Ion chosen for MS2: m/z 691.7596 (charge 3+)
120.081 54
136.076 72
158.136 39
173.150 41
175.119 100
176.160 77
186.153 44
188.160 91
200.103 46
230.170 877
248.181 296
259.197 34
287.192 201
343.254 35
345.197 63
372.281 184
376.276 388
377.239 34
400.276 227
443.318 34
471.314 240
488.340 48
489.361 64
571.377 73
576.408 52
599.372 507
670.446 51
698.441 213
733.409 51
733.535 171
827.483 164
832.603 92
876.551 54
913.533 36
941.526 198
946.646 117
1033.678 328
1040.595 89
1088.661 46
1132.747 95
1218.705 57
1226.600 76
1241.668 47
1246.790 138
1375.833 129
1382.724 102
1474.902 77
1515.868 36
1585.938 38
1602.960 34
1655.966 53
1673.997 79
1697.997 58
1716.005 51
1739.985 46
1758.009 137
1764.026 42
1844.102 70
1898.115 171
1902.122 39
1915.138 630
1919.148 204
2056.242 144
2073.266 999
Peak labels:
| m/z | ion |
|---|---|
| 376.28 | y1 +K(tmt) |
| 733.54 | y2 +K(tmt) |
| 832.60 | y3 +V |
| 946.65 | y4 +N |
| 1033.68 | y5 +S |
| 1132.75 | y6 +V |
| 1246.79 | y7 +N |
| 1375.83 | y8 +E |
| 1474.90 | y9 +V |
| 1602.96 | y10 +Q |
| 1674.00 | y11 +A |
| 287.19 | b1 +(tmt)-G |
| 400.28 | b2 +I |
| 471.31 | b3 +A |
| 599.37 | b4 +Q |
| 698.44 | b5 +V |
| 827.48 | b6 +E |
| 941.53 | b7 +N |
| 1040.60 | b8 +V |
| 1241.67 | b10 +SN |
| 1698.00 | b12 +VK(tmt) |
| 1585.94 | y10-NH3 |
| 259.20 | a1 |
| 372.28 | a2 |
| 443.32 | a3 |
| 571.38 | a4 |
| 670.45 | a5 |
| 913.53 | a7 |
| 2073.27 | precursor |
| 200.10 | AQ internal |
| 230.17 | intact tag |
What it could be: {"(tmt)-GIAQVENVSNVK(tmt)K(tmt)": 0.99}
Elemental formula: C83[13C]12H164N21[15N]3O26
Precursor error: +0.4 ppm
Explained intensity: 66%
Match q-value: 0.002
Measured neutral mass: 2072.257 Da
Order not shown by the fragments: none

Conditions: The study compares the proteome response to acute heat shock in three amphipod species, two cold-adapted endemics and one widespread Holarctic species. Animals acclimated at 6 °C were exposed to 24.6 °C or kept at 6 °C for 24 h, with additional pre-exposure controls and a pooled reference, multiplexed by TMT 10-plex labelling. Recorded for this sample: organism: Eulimnogammarus cyaneus; material: whole body; mixed conditions: heat shock (24.6 °C, 24 h), control 6 °C before and after exposition, pooled reference. Protease for the digest: trypsin. Source instrument: Q Exactive. Peaks come from MaxQuant's processed lists, in which most multiply charged fragments are given as 1+.